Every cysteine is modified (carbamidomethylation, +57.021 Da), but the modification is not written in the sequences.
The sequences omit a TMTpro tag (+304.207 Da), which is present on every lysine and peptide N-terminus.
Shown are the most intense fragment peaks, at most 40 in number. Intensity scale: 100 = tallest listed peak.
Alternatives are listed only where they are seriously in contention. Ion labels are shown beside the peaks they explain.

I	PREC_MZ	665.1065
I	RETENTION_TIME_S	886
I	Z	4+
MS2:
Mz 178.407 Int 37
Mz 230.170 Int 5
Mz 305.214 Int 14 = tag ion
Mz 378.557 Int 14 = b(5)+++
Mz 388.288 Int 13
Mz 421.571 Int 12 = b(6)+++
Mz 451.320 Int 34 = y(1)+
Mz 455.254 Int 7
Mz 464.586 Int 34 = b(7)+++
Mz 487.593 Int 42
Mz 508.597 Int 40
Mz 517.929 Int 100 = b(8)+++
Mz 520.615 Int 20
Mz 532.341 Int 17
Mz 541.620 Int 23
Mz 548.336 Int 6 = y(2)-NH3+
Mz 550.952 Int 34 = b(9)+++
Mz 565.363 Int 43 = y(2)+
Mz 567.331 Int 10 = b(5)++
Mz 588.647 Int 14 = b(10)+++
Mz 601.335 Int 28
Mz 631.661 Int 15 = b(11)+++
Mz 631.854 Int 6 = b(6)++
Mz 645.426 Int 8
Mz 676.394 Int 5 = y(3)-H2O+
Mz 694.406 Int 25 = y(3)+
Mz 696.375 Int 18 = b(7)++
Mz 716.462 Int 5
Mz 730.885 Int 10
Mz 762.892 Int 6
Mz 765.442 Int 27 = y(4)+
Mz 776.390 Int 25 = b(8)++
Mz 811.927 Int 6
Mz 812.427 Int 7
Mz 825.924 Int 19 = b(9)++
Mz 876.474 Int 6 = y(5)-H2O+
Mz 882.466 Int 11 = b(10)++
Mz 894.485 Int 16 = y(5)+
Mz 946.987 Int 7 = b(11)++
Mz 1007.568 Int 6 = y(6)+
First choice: SHGKDEECVLEAENK (almost certain, 99%)
Molecular formula: C94[13C]21H188N24[15N]6O38S; Calculated monoisotopic mass: 2656.3948 Da; Error: +0.8 ppm; Intensity explained: 64%; Bonds covered: 10 of 14; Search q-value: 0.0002; Neutral mass: 2656.397 Da; Order not shown by the fragments: S1-D5

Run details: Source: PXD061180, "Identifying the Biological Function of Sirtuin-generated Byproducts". The analysed material came from Homo sapiens. Conditions of this sample: strain: HCT116; material: cell lysate; extract: soluble fraction after 48-58 °C heat gradient; multiplexed treatments: water control, O-acetyl-ADP-ribose, ADP-ribose, nicotinamide, NAD, AMP (1 mM each). Digestion: trypsin. Spectra were acquired by HCD fragmentation; the instrument was Orbitrap Fusion Lumos.